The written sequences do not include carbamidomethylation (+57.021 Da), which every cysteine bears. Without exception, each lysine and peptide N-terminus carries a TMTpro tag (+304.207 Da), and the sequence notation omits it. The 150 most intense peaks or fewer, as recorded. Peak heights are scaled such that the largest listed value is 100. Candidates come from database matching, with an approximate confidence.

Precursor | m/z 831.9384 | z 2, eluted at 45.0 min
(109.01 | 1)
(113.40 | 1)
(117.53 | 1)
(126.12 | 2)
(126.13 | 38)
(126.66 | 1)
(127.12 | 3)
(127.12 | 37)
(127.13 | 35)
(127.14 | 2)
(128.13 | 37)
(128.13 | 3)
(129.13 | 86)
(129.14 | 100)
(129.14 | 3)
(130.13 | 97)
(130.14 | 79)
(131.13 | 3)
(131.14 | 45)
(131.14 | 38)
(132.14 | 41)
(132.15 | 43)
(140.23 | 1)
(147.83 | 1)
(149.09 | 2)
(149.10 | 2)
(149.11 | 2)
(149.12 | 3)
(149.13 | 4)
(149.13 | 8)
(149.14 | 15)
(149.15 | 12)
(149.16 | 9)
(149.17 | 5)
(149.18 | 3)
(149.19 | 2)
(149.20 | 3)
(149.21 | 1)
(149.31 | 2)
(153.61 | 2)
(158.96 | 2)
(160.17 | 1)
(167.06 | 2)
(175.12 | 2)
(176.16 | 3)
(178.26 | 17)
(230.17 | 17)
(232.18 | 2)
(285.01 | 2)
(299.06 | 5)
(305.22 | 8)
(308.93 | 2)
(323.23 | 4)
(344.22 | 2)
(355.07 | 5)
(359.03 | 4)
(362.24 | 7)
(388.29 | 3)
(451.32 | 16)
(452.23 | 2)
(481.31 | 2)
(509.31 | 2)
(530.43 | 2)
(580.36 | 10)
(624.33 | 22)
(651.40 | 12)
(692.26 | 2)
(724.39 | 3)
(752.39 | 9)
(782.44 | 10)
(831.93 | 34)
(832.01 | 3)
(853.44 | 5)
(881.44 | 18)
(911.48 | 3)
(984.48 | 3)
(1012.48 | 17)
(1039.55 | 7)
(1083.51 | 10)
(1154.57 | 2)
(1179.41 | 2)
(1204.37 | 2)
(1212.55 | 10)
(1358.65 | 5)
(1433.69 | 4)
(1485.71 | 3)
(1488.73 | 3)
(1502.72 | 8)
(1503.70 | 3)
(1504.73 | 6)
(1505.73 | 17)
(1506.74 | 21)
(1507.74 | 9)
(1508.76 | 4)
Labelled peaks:
126.12 tag reporter
126.13 tag reporter
127.12 tag reporter
127.12 tag reporter
127.13 tag reporter
127.14 tag reporter
128.13 tag reporter
128.13 tag reporter
129.13 tag reporter
129.14 tag reporter
129.14 tag reporter
130.13 tag reporter
130.14 tag reporter
131.13 tag reporter
131.14 tag reporter
131.14 tag reporter
132.14 tag reporter
132.15 tag reporter
305.22 cleaved tag
362.24 b1
451.32 y1
481.31 a2
509.31 b2
580.36 y2
624.33 b3
651.40 y3
724.39 a4
752.39 b4
782.44 y4
831.93 prec^2
853.44 a5
881.44 b5
911.48 y5
984.48 a6
1012.48 b6
1039.55 y6
1083.51 b7
1154.57 y7
1212.55 b8
Likeliest peptide: GFDQEMAEK (prob. 99%)
PTMs: only the fixed ones | Elemental formula: C60[13C]14H117N13[15N]4O23S | Calculated monoisotopic mass: 1661.8580 Da | Bonds covered: 8 of 8 | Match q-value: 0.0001 | Protein match: Thioredoxin reductase 3 (Txnrd3, Q99MD6) | Precursor neutral mass: 1661.862 Da | Residues whose order the peaks leave open: none

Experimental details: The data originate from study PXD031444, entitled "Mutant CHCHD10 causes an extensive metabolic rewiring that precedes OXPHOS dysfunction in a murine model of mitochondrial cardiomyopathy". Species: Mus musculus. Digestion enzyme: trypsin. Acquisition details: instrument Orbitrap Fusion Lumos, fragmentation HCD.